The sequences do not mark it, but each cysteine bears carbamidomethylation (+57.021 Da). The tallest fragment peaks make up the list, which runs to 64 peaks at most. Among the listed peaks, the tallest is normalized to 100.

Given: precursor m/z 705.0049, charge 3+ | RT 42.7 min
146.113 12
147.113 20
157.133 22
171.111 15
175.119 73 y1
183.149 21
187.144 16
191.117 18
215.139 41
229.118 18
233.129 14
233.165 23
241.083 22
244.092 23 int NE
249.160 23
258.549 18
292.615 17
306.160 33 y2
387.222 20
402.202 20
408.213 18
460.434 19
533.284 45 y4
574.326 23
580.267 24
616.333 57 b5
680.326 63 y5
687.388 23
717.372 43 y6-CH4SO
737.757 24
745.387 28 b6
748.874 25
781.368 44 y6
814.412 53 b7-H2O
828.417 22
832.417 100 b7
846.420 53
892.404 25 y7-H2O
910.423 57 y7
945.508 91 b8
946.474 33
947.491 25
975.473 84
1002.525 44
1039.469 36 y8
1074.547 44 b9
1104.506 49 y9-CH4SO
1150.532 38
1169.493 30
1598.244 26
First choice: KPYLNESLEEETM(ox)NIMR
Probability correct: 0.99
Mods: oxidation on M13; Calculated monoisotopic mass: 2111.9867 Da; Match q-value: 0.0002; Protein match: Glycolate oxidase, subunit GlcD (ANACAC_01353, B0MCR1); Taxon: Anaerostipes caccae; Measured neutral mass: 2111.993 Da

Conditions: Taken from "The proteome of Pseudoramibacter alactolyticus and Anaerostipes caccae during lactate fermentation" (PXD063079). The study covers Anaerostipes caccae and Pseudoramibacter alactolyticus. Recorded for this sample: material: cells; time: mid-exponential phase. The enzyme used for digestion was trypsin. Which instrument and fragmentation? Q Exactive and HCD.